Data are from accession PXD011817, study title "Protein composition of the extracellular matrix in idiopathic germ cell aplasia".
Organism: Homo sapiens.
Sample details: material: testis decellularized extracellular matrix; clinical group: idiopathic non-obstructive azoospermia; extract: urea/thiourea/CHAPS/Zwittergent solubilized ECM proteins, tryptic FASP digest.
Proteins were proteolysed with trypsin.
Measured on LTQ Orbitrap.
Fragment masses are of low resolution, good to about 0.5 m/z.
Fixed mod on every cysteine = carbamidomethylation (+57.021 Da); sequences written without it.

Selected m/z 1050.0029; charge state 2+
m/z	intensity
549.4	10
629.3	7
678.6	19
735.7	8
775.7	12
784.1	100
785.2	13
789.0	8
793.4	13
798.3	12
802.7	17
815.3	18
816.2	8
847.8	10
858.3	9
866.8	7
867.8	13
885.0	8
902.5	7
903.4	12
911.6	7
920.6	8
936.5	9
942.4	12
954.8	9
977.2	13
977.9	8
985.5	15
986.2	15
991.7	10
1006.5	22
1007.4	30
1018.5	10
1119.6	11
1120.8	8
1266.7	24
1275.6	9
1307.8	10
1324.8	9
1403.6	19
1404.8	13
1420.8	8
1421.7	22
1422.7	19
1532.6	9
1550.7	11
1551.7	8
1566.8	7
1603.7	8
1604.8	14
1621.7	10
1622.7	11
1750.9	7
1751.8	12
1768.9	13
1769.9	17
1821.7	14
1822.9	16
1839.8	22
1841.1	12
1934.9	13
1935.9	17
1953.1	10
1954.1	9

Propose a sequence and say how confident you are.
1. ESNSDNWFLGRDEAFAIK (99%)

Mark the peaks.
784.1	y13++
1266.7	y11
1839.8	b16
1421.7	b12
1006.5	y9
1422.7	b12 isotope
1403.6	b12-H2O
678.6	y6
815.3	b7-H2O
1769.9	y15 isotope
1935.9	b17-NH3
985.5	y17++
1604.8	b14-NH3
793.4	y7
1934.9	b17-H2O
1768.9	y15
1751.8	b15-NH3 or y15-NH3
1622.7	b14 isotope
1550.7	b13
1119.6	y10
1621.7	b14
549.4	y5
1603.7	b14-H2O
920.6	b16++
1551.7	b13 isotope
1566.8	y13
911.6	b16-H2O++
629.3	b6-H2O

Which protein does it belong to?
Acrosomal protein KIAA1210 (KIAA1210, Q9ULL0), residues 1390 to 1407.

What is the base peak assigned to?
m/z 784.1 represents y13++, namely the last 13 residues (NWFLGRDEAFAIK), charge 2+.

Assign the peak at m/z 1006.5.
The annotation at m/z 1006.5 is y9, which stands for the last 9 residues (GRDEAFAIK), charge 1+.